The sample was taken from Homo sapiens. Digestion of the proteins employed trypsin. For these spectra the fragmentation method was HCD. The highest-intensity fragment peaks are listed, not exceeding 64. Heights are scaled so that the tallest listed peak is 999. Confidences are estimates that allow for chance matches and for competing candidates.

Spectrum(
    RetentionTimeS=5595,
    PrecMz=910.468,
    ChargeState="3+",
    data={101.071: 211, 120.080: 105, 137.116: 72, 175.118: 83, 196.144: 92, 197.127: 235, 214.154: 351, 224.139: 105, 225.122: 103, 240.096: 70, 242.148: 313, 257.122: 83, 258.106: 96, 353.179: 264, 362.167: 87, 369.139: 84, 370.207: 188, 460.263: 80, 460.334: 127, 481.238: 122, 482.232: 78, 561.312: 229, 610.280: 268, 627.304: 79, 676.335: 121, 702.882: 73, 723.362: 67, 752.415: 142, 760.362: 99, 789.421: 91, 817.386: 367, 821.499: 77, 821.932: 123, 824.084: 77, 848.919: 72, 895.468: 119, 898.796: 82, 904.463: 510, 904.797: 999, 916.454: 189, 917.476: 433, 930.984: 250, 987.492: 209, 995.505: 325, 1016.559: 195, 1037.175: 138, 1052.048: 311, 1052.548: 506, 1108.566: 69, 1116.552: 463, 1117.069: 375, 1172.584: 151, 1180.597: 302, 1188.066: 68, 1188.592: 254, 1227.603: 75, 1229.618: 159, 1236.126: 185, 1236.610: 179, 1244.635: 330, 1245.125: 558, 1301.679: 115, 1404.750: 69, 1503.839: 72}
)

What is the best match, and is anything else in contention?
QLQQELEAFRGQLGDVGALDTVWR
Estimated confidence: 0.99

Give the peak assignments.
101.071 (a(1)), 120.080 (imm(F)), 175.118 (y(1)), 214.154 (a(2)), 224.139 (b(2)-H2O), 225.122 (b(2)-NH3), 240.096 (int. QE-H2O), 242.148 (b(2)), 257.122 (int. QQ), 258.106 (int. QE), 353.179 (b(3)-NH3), 370.207 (b(3)), 460.263 (y(3)), 481.238 (b(4)-NH3), 561.312 (y(4)), 610.280 (b(5)-NH3), 627.304 (b(5)), 676.335 (y(5)), 723.362 (b(6)-NH3), 789.421 (y(6)), 821.932 (y(15)^2+), 848.919 (b(15)-NH3^2+), 895.468 (y(16)^2+), 904.463 (parent-H2O^3+), 904.797 (parent-NH3^3+), 917.476 (y(8)), 930.984 (y(17)^2+), 995.505 (y(18)^2+), 1052.048 (y(19)^2+), 1052.548 (y(19)^2+ iso1), 1180.597 (y(21)^2+), 1188.592 (y(11)), 1244.635 (y(22)^2+), 1301.679 (y(12))

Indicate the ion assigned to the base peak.
The ion observed at m/z 904.797 is parent-NH3^3+. It represents the whole peptide after loss of ammonia.